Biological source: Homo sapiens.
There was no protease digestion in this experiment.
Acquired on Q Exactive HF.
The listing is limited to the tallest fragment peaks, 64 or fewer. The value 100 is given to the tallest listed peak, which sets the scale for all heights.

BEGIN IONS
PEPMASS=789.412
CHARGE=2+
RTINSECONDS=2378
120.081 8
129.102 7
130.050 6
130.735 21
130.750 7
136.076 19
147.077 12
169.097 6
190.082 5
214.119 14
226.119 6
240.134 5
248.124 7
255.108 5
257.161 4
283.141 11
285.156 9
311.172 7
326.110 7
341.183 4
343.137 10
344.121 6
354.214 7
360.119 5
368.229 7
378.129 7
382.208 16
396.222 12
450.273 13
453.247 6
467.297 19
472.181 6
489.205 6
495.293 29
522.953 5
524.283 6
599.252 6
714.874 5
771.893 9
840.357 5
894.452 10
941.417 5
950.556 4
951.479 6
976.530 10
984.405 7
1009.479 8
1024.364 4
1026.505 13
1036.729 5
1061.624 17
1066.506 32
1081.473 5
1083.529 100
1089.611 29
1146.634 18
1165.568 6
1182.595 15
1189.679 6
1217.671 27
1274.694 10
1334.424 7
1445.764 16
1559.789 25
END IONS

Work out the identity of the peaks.
190.082 -> y2, 489.205 -> y6, 1026.505 -> y11, 1083.529 -> y12, 1182.595 -> y13, 396.222 -> b5, 495.293 -> b6, 976.530 -> b11, 1089.611 -> b12, 1146.634 -> b13, 1217.671 -> b14, 1274.694 -> b15, 1445.764 -> b17, 343.137 -> y4-18, 344.121 -> y4-17, 472.181 -> y6-17, 1009.479 -> y11-17, 1066.506 -> y12-17, 1165.568 -> y13-17, 714.874 -> b17-17^2, 368.229 -> a5, 467.297 -> a6, 1061.624 -> a12, 1189.679 -> a14, 169.097 -> int PA, 226.119 -> int GPA, 283.141 -> int GGPA, 285.156 -> int GNL

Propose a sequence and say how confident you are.
LGGPAVGPRGNLGAGNGN 99%

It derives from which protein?
Matrin-3 (MATR3, P43243), residues 365 to 382.